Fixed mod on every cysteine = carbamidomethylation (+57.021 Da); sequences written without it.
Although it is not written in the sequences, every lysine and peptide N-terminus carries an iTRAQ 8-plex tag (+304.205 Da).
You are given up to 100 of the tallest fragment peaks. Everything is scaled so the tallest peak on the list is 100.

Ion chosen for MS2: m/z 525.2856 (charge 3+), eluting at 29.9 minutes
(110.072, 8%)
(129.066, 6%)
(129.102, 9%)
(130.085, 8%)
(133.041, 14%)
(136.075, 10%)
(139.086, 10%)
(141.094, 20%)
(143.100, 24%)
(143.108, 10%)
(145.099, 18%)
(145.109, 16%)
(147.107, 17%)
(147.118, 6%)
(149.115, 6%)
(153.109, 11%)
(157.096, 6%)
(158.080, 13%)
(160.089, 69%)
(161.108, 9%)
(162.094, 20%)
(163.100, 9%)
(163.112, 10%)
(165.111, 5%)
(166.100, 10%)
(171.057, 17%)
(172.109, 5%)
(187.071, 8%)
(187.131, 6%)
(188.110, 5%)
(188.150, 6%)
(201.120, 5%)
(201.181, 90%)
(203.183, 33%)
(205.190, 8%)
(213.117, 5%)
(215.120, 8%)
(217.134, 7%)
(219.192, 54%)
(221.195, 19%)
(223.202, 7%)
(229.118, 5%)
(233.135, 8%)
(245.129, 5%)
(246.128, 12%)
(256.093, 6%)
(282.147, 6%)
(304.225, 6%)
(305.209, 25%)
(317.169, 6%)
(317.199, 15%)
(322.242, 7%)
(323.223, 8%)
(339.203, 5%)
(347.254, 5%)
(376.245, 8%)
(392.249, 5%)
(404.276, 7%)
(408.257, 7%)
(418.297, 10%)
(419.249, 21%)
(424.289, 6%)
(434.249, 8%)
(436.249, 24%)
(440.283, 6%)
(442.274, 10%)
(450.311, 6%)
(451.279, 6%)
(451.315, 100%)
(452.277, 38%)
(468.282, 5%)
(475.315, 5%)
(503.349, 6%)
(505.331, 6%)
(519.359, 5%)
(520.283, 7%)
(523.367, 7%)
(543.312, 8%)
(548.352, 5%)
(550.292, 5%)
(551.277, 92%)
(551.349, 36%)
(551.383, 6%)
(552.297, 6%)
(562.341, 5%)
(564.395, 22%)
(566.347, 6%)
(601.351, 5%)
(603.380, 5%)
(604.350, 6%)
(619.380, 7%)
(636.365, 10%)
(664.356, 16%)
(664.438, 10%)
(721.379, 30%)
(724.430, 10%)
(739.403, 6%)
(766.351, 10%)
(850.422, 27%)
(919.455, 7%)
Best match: MDLGECLK
Confidence: 99%
Mods: only the fixed ones
Elemental formula: C53[13C]14H116N16[15N]2O20S2
Monoisotopic mass: 1572.8465 Da
Bond coverage: 7 of 7
From protein: Putative RNA-binding protein Luc7-like 2 (Luc7l2, Q7TNC4)
Precursor neutral mass: 1572.835 Da
Assigned peaks:
ion	m/z
y1 +K	451.315
y2 +L	564.395
y3 +C	724.430
b1 +M	436.249
b2 +D	551.277
b3 +L	664.356
b4 +G	721.379
b5 +E	850.422
a1	408.257
a3	636.365
immonium C(cam)	133.041
tag ion	305.209

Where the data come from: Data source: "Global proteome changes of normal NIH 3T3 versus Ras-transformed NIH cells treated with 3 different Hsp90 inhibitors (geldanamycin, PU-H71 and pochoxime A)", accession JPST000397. Source species: Mus musculus. Conditions of this sample: material: cultured fibroblast cells; time: 24 h treatment; medium: DMEM with 10% fetal bovine serum; mixed in run: normal NIH-3T3 and Ras-transformed NIH-3T3 cells treated with vehicle (DMSO), geldanamycin, PU-H71 or pochoxime A. The proteins underwent trypsin digestion. Analysis was carried out on TripleTOF 5600.